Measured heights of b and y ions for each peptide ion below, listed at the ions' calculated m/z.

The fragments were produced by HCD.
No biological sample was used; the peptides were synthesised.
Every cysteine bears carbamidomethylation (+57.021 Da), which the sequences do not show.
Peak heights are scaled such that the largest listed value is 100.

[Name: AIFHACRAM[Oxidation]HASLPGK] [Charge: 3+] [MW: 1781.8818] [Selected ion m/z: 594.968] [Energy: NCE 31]
m/z	height	annotation
147.113	33	y1
185.128	30	b2
204.134	19	y2
251.155	6	y5(2+)
301.187	100	y3
469.256	7	b4
501.303	6	y5
572.340	5	y6
606.282	8	b10(2+)
622.305	6	y11(2+)
641.800	9	b11(2+)
657.824	49	y12(2+)
685.316	48	b12(2+)
726.353	31	y13(2+)
741.858	22	b13(2+)
799.888	39	y14(2+)
818.895	15	b15(2+)

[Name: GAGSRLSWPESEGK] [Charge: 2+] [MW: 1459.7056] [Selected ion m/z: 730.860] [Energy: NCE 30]
m/z	height	annotation
147.113	42	y1
204.134	71	y2
315.172	8	b7(2+)
333.177	17	y3
420.209	55	y4
542.305	8	b6
629.337	19	b7
646.304	98	y6
666.831	8	y12(2+)
815.416	100	b8
919.416	7	y8
1041.511	53	b10
1128.543	19	b11
1257.586	59	b12
1314.607	18	b13
1332.654	24	y12

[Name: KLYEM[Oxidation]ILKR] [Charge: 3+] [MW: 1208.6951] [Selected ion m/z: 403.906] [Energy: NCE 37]
m/z	height	annotation
175.119	95	y1
208.653	5	y3(2+)
242.186	12	b2
265.195	4	y4(2+)
267.650	1	b4(2+)
303.214	64	y2
338.712	9	y5(2+)
341.167	1	b5(2+)
403.234	8	y6(2+)
405.250	6	b3
416.298	100	y3
484.765	9	y7(2+)
529.382	43	y4
534.292	8	b4
541.307	1	y8(2+)
676.417	13	y5
681.328	1	b5
794.412	1	b6
805.460	13	y6
968.523	4	y7

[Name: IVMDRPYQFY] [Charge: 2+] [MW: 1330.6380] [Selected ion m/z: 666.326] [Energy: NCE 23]
m/z	height	annotation
182.081	33	y1
213.160	45	b2
329.150	38	y2
459.227	3	b4
502.255	29	b8(2+)
560.250	4	y8(2+)
575.789	32	b9(2+)
615.328	12	b5
717.324	7	y5
873.425	4	y6
875.444	9	b7
988.452	14	y7
1003.503	76	b8
1119.493	100	y8
1150.571	23	b9
1218.561	9	y9

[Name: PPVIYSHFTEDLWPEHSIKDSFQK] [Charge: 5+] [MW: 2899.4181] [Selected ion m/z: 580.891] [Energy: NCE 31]
m/z	height	annotation
147.113	12	y1
195.113	2	b2
275.171	2	y2
294.181	3	b3
397.713	6	b7(2+)
407.265	2	b4
422.240	2	y3
439.226	12	y11(3+)
471.248	2	b8(2+)
509.272	8	y4
521.771	8	b9(2+)
545.288	20	y9(2+)
577.290	5	y14(3+)
586.293	8	b10(2+)
609.809	4	y10(2+)
624.299	5	y5
643.806	100	b11(2+)
650.312	5	b16(3+)
658.336	67	y11(2+)
700.348	11	b12(2+)
751.375	5	y12(2+)
752.394	7	y6
794.420	7	b7
865.431	3	y14(2+)
941.488	2	b8
952.510	6	y8
1089.569	3	y9
1286.605	1	b11

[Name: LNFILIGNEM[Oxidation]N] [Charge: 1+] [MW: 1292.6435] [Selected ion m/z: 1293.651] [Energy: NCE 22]
m/z	height	annotation
280.096	10	y2
488.287	18	b4
580.203	52	y5
601.371	36	b5
693.287	90	y6
714.455	73	b6
771.476	17	b7
806.371	100	y7
885.519	18	b8
1014.562	36	b9
1066.524	19	y9
1161.597	37	b10

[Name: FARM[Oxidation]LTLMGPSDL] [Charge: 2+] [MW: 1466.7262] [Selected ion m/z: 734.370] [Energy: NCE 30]
m/z	height	annotation
132.102	7	y1
219.113	2	b2
247.129	16	y2
334.161	9	y3
368.694	2	b6(2+)
375.214	6	b3
425.236	2	b7(2+)
431.214	74	y4
488.235	71	y5
490.756	1	b8(2+)
519.267	3	b9(2+)
522.249	3	b4
567.794	2	b10(2+)
611.310	1	b11(2+)
619.276	21	y6
635.333	13	b5
732.360	5	y7
736.381	22	b6
849.465	52	b7
980.506	100	b8
1037.527	62	b9
1221.612	5	b11
1249.628	1	y11
1336.639	6	b12

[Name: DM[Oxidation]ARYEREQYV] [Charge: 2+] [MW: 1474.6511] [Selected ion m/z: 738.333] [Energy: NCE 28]
m/z	height	annotation
118.086	2	y1
263.070	5	b2
281.150	12	y2
334.107	2	b3
409.208	1	y3
469.711	3	b7(2+)
490.208	2	b4
534.232	11	b8(2+)
571.783	2	y8(2+)
598.262	5	b9(2+)
607.302	7	y9(2+)
679.793	9	b10(2+)
680.819	100	y10(2+)
694.352	10	y5
782.314	6	b6
823.394	3	y6
986.458	9	y7

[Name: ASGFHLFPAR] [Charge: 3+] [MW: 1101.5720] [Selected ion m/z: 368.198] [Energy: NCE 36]
m/z	height	annotation
159.076	7	b2
172.108	1	y3(2+)
175.119	60	y1
246.156	6	y2
343.209	52	y3
370.714	16	y6(2+)
490.277	90	y4
516.275	1	y9(2+)
603.361	100	y5
740.420	23	y6
887.489	1	y7

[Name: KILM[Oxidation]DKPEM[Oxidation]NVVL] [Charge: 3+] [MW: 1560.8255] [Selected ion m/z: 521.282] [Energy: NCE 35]
m/z	height	annotation
132.102	96	y1
231.170	25	y2
242.186	13	b2
251.657	4	b4(2+)
355.270	13	b3
486.265	26	b8(2+)
502.306	7	b4
559.783	34	b9(2+)
616.804	100	b10(2+)
666.339	56	b11(2+)
715.873	22	b12(2+)
745.428	9	b6
971.523	4	b8

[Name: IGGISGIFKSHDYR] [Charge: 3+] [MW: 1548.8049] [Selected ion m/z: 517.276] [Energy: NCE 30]
m/z	height	annotation
171.113	10	b2
175.119	8	y1
228.134	12	b3
338.182	46	y2
403.201	1	y6(2+)
453.209	2	y3
476.735	6	y7(2+)
485.272	2	b6
533.277	2	y8(2+)
561.788	11	y9(2+)
590.268	2	y4
605.304	34	y10(2+)
606.822	1	b12(2+)
661.846	11	y11(2+)
677.300	17	y5
690.357	29	y12(2+)
718.868	100	y13(2+)
805.395	9	y6
952.464	14	y7
1065.548	1	y8
1209.601	2	y10

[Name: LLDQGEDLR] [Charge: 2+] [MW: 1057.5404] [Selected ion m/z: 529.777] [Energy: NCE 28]
m/z	height	annotation
175.119	3	y1
227.175	29	b2
288.203	20	y2
342.202	9	b3
359.180	2	y6(2+)
403.230	4	y3
416.693	4	y7(2+)
470.261	2	b4
473.235	6	y8(2+)
532.273	3	y4
589.294	28	y5
717.353	19	y6
771.352	2	b7
832.380	100	y7
945.464	15	y8

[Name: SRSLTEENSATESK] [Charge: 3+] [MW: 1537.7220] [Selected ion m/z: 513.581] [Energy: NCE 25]
m/z	height	annotation
147.113	11	y1
234.145	36	y2
273.156	15	b5(2+)
337.677	14	b6(2+)
363.187	18	y3
368.677	21	y7(2+)
402.198	19	b7(2+)
444.257	60	b4
459.220	22	b8(2+)
464.235	80	y4
502.736	53	b9(2+)
535.272	83	y5
545.304	63	b5
622.304	100	y6
674.347	99	b6
736.347	99	y7
803.389	54	b7
865.390	23	y8
917.432	17	b8

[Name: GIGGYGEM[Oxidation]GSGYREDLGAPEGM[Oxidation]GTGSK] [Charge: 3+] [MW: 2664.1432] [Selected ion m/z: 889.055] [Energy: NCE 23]
m/z	height	annotation
147.113	2	y1
171.113	35	b2
228.134	11	b3
234.145	2	y2
285.156	18	b4
291.166	5	y3
392.214	2	y4
440.197	85	y9(2+)
448.219	26	b5
449.235	10	y5
475.716	8	y10(2+)
504.227	3	y11(2+)
505.241	4	b6
560.769	4	y12(2+)
596.271	1	y6
618.282	1	y13(2+)
634.283	6	b7
651.283	3	b13(2+)
653.292	11	y7
715.804	3	b14(2+)
760.854	11	y15(2+)
773.317	20	b15(2+)
781.319	8	b8
782.335	7	y8
829.859	14	b16(2+)
838.340	3	b9
842.386	7	y16(2+)
858.370	8	b17(2+)
870.896	19	y17(2+)
879.388	100	y9
893.889	35	b18(2+)
914.413	8	y18(2+)
925.372	2	b10
942.923	29	y19(2+)
950.425	7	y10
1006.936	1	b20(2+)
1007.446	26	y11
1016.441	19	y20(2+)
1080.962	11	y21(2+)
1109.473	57	y22(2+)
1120.530	7	y12
1145.457	1	b12
1187.999	2	b24(2+)
1191.005	11	y23(2+)
1216.510	13	b25(2+)
1219.515	8	y24(2+)
1235.557	2	y13
1248.026	42	y25(2+)
1364.600	1	y14
1545.627	1	b15
1658.712	1	b16
1786.770	2	b18